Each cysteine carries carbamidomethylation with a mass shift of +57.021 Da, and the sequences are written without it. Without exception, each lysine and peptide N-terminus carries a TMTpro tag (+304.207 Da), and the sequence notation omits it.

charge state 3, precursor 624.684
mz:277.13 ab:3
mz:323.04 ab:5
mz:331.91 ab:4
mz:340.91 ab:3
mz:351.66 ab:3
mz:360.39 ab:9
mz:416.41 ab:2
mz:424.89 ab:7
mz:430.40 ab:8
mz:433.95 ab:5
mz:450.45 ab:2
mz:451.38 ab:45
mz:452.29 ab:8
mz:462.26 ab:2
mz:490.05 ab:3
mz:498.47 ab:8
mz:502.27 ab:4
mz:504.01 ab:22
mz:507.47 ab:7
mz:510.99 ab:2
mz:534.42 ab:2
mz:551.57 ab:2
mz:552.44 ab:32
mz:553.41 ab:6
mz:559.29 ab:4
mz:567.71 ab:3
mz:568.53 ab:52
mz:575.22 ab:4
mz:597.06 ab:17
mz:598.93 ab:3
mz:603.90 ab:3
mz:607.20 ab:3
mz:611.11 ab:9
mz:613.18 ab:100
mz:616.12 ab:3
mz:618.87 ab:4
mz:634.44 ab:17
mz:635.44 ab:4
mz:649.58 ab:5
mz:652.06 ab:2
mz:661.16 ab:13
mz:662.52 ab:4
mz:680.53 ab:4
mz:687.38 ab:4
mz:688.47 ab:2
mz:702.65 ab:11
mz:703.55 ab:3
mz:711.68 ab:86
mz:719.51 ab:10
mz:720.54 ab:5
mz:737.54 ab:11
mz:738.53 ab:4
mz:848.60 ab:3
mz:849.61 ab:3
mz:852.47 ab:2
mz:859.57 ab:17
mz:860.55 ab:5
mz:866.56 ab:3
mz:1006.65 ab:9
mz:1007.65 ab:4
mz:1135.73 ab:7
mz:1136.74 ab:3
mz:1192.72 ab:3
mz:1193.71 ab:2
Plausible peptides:
1. LSEPQFEGQTK (confidence 0.99)
Molecular formula: C71[13C]14H136N16[15N]4O26; Backbone bonds with an ion: 7 of 10; Protein: DNA gyrase subunit B (gyrB, A0A5P2ASU7); Organism: Streptomyces venezuelae; Precursor neutral mass: 1871.030 Da
Peak identities:
451.38,y1
552.44,y2
680.53,y3
737.54,y4
866.56,y5
433.95,y5++
507.47,y6++
634.44,b3
859.57,b5
430.40,b5++
1006.65,b6
504.01,b6++
1135.73,b7
568.53,b7++
1192.72,b8
597.06,b8++
661.16,b9++
711.68,b10++
534.42,y2-H2O
662.52,y3-H2O
848.60,y5-H2O
611.11,y8-H2O++
702.65,b10-H2O++
452.29,y1 13C
553.41,y2 13C
635.44,b3 13C
738.53,y4 13C
860.55,b5 13C
1007.65,b6 13C
1136.74,b7 13C
1193.71,b8 13C

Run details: Derived from Streptomyces venezuelae. Sample details: strain: NRRL B-65442; material: mycelium from agar colonies; time: 5 days; mixed channels: wild type and mtrA deletion, each on MYM agar and R2YE agar; genome: NZ_CP018074.1. The proteins had been digested by trypsin. Instrument used: Orbitrap Eclipse. Fragmentation used: CID. MS2 resolution: low (0.5 m/z tolerance).